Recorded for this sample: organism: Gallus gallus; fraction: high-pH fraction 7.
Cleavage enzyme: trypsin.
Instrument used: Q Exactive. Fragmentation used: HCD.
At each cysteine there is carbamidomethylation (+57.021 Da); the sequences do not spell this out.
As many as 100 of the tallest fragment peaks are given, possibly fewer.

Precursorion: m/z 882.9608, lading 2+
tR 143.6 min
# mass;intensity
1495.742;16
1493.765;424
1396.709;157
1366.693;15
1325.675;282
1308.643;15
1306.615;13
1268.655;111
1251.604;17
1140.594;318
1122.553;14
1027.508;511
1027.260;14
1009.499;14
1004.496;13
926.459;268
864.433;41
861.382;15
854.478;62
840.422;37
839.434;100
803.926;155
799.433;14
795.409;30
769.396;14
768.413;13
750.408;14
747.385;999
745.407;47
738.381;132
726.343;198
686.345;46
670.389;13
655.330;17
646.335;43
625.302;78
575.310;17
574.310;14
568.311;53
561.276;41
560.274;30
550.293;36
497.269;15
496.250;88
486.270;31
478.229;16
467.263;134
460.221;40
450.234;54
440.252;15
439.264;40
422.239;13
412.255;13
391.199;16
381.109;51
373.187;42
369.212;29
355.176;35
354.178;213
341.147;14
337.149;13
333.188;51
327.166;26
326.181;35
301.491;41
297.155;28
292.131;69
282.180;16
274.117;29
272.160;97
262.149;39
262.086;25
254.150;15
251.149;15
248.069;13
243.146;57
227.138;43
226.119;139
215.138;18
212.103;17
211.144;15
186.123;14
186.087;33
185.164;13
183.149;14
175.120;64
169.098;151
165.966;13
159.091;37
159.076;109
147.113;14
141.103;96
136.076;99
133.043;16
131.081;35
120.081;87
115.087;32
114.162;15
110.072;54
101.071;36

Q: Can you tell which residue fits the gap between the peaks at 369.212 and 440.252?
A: The gap equals 71.040 and corresponds to alanine (A), which has a residue mass of 71.037.

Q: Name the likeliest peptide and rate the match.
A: SALPAGQLTSLTEYASR
P(correct): 0.99

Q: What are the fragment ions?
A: immonium Q at 101.071 | a2 at 131.081 | immonium Y at 136.076 | int PA-28 at 141.103 | b2 at 159.076 | int PA at 169.098 | y1 at 175.120 | int LP-28 at 183.149 | int GQ at 186.087 | int LP at 211.144 | int LT at 215.138 | int PAG at 226.119 | b3-18 at 254.150 | y2 at 262.149 | b3 at 272.160 | int ALP at 282.180 | y3 at 333.188 | int PAGQ at 354.178 | b4 at 369.212 | a5 at 412.255 | b5-18 at 422.239 | b5 at 440.252 | int PAGQL at 467.263 | y4 at 496.250 | b6 at 497.269 | int PAGQLT at 568.311 | y5 at 625.302 | y6 at 726.343 | y14-18^2 at 738.381 | y14^2 at 747.385 | y15-17^2 at 795.409 | y15^2 at 803.926 | y7 at 839.434 | y8 at 926.459 | y9-18 at 1009.499 | y9 at 1027.508 | y10 at 1140.594 | y11-17 at 1251.604 | y11 at 1268.655 | y12-17 at 1308.643 | y12 at 1325.675 | y13 at 1396.709 | y14 at 1493.765

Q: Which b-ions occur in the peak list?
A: b2, b3, b4, b5 and b6.

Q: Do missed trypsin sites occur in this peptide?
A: No.

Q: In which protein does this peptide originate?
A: Heat shock protein 75 kDa, mitochondrial (RCJMB04_2d7, Q5ZMF6, Gallus gallus), residues 473 to 489; it is shared, with other genes numbering 1.